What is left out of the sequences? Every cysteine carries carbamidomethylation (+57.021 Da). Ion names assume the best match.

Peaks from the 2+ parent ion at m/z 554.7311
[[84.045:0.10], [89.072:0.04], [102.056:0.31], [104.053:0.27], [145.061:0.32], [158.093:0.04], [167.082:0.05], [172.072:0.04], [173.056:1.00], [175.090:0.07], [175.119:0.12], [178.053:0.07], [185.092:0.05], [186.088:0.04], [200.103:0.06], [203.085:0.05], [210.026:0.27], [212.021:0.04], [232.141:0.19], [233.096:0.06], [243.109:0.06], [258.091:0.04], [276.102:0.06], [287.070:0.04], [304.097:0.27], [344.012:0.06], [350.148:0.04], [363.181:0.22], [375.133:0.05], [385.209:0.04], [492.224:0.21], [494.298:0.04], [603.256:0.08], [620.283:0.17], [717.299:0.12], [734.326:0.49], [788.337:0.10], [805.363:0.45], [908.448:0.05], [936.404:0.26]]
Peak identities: 175.119: y1 +R, 232.141: y2 +G, 363.181: y3 +M, 492.224: y4 +E, 620.283: y5 +Q, 734.326: y6 +N, 805.363: y7 +A, 936.404: y8 +M, 173.056: b1 +(carb)-E, 304.097: b2 +M, 375.133: b3 +A, 158.093: y1-NH3, 603.256: y5-NH3, 717.299: y6-NH3, 788.337: y7-NH3, 145.061: a1, 276.102: a2, 175.090: MA-CO internal, 186.088: AN internal, 203.085: MA internal, 243.109: NQ internal, 84.045: Imm-E-H2O, 102.056: Imm-E, 104.053: Imm-M
Plausible peptides:
  (carb)-EMANQEMGR (confidence 0.90)
Modifications: carbamylation on the N-terminus
Monoisotopic mass: 1107.4437 Da
Precursor mass error: +3.5 ppm
Backbone bonds with an ion: 8 of 8
Organism: Candidatus Nitrospira
Precursor neutral mass: 1107.448 Da

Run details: The specimen is from Candidatus Nitrospira inopinata. Cells lysed in urea/thiourea, reduced with DTT, alkylated with iodoacetamide, trypsin digested, desalted on C18 ZipTips; nanoLC-MS on Q Exactive HF, Orbitrap MS 350-1550 m/z at 120,000 resolution. Proteolysis was carried out with trypsin. How were the spectra acquired? On Q Exactive HF, using HCD.